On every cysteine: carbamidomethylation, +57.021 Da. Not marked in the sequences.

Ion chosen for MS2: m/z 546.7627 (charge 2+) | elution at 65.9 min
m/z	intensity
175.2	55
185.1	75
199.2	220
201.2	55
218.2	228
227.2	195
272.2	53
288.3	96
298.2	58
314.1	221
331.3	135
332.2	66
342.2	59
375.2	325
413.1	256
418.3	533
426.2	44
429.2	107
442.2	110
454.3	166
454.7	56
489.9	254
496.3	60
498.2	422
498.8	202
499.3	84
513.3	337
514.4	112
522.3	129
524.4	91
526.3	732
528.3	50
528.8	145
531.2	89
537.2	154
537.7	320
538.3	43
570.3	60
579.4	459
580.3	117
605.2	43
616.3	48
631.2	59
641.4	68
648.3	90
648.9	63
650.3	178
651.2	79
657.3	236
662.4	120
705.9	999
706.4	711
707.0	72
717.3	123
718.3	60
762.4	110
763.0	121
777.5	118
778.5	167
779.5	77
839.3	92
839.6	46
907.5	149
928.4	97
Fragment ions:
- 201.2: y2-NH3
- 218.2: y2
- 288.3: a3
- 298.2: b3-H2O
- 331.3: y3
- 413.1: b4-H2O
- 418.3: y4
- 526.3: b5-H2O
- 537.7: prec-H2O^2
- 657.3: b6-H2O
- 662.4: y6
- 762.4: b7
- 777.5: y7
- 928.4: b9-H2O
Interpretation: EGEDIMSIAK, 99%
Modifications: none; Calculated mass: 1091.5169 Da; Mass error: -5.5 ppm; Matched intensity: 28%; Cleavages seen: 5 of 9; From protein: Methyltransferase domain-containing protein (AB1Y20_014994, A0AB34K033); Protein positions: 271-280; Species: Prymnesium parvum; Observed mass: 1091.511 Da; Residues the ladder does not order: E1-E3, I5-M6, A9-K10

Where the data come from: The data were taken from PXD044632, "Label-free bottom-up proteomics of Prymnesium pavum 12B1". The sample was obtained from Prymnesium parvum. Experimental condition: strain: 12B1; material: lyophilized cell pellet; extract: tryptic peptides (urea/SDS lysate). Digestion enzyme: trypsin. The instrument in this experiment was Orbitrap Fusion; ions were fragmented by CID. Fragments were measured at unit resolution, so match them within 0.5 m/z.